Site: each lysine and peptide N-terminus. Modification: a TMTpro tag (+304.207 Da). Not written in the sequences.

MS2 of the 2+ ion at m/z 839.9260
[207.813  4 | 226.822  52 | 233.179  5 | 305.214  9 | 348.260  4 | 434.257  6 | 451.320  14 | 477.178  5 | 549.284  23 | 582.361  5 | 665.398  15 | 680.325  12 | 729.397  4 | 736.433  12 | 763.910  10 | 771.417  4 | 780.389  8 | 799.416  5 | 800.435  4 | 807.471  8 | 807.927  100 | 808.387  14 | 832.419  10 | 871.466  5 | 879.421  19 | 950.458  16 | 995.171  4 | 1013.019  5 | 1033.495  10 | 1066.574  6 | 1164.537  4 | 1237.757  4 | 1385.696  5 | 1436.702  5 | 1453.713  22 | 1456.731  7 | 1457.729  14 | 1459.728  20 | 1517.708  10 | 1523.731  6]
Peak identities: 451.320 (y1) | 582.361 (y2) | 729.397 (y3) | 800.435 (y4) | 871.466 (y5) | 434.257 (b1) | 549.284 (b2) | 680.325 (b3) | 808.387 (b4) | 879.421 (b5) | 950.458 (b6) | 665.398 (y3-CH4SO) | 736.433 (y4-CH4SO) | 807.471 (y5-CH4SO) | 1066.574 (y7-CH4SO) | 1033.495 (b7-CH4SO) | 1164.537 (b8-CH4SO) | 780.389 (a4) | 807.927 (parent-CH4SO++) | 305.214 (tag ion)
Rank 1: EDMQAAM[Oxidation]MK
Confidence: probable, 95%
Also possible: none found
PTMs: oxidation on M7
Elemental formula: C57[13C]14H121N13[15N]4O22S3
Mass error: -0.6 ppm
From protein: Peptidyl-prolyl cis-trans isomerase (fkpA, Q6MK44)
Species: Bdellovibrio bacteriovorus
Observed mass: 1677.837 Da

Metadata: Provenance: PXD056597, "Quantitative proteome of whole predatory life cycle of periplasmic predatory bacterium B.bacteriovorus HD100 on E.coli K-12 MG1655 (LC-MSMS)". The sample originates from Bdellovibrio bacteriovorus HD100. Sample details: strain: HD100 and K-12 MG1655; material: cell pellet; genotype: wild type; medium: Ca/HEPES buffer. Protease for the digest: trypsin. Mass spectrometer used: Orbitrap Fusion Lumos.